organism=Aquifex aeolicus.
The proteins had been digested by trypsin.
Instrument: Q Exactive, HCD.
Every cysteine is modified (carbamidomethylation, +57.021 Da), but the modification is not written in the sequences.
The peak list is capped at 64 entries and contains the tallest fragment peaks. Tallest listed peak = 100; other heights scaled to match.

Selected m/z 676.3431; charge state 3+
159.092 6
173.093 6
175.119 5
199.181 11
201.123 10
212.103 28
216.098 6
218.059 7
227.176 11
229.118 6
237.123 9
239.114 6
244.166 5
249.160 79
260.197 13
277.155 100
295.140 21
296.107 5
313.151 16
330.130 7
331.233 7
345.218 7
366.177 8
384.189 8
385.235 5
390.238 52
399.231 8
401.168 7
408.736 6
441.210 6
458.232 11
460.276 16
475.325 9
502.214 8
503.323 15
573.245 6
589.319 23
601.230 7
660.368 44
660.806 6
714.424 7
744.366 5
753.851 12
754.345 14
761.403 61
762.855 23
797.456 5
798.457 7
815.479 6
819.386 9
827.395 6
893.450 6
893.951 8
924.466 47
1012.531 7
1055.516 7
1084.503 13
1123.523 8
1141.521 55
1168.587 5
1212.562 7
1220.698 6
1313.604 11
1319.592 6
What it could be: {"YLILPNTAGCYTAEEAIK": "almost certain, 99%"}
Elemental formula: C91H143N21O29S; Theoretical neutral mass: 2026.0081 Da; Matched intensity: 74%; Backbone bonds with an ion: 13 of 17; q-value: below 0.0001; Precursor neutral mass: 2026.007 Da; Order not shown by the fragments: Y1-L2, P5-N6, T12-A13, I17-K18
Matched peaks:
159.092 6 unknown
173.093 6 int(TA)
175.119 5 unknown
199.181 11 int(LI-28)
201.123 10 unknown
212.103 28 int(PN)
216.098 6 int(NT)
218.059 7 int(GC)
227.176 11 int(LI)
229.118 6 unknown
237.123 9 unknown
239.114 6 unknown
244.166 5 unknown
249.160 79 a2
260.197 13 y2
277.155 100 b2
295.140 21 int(PNT-18)
296.107 5 unknown
313.151 16 int(PNT)
330.130 7 int(AEE)
331.233 7 y3
345.218 7 unknown
366.177 8 unknown
384.189 8 int(PNTA)
385.235 5 unknown
390.238 52 b3
399.231 8 unknown
401.168 7 int(AEEA)
408.736 6 unknown
441.210 6 int(PNTAG)
458.232 11 unknown
460.276 16 y4
475.325 9 a4
502.214 8 unknown
503.323 15 b4
573.245 6 unknown
589.319 23 y5
601.230 7 unknown
660.368 44 unknown
660.806 6 unknown
714.424 7 b6
744.366 5 unknown
753.851 12 y14-18^2+
754.345 14 y14-17^2+
761.403 61 y7
762.855 23 y14^2+
797.456 5 b7-18
798.457 7 unknown
815.479 6 unknown
819.386 9 y15^2+
827.395 6 unknown
893.450 6 unknown
893.951 8 unknown
924.466 47 y8
1012.531 7 unknown
1055.516 7 unknown
1084.503 13 y9
1123.523 8 unknown
1141.521 55 y10
1168.587 5 unknown
1212.562 7 y11
1220.698 6 unknown
1313.604 11 y12
1319.592 6 unknown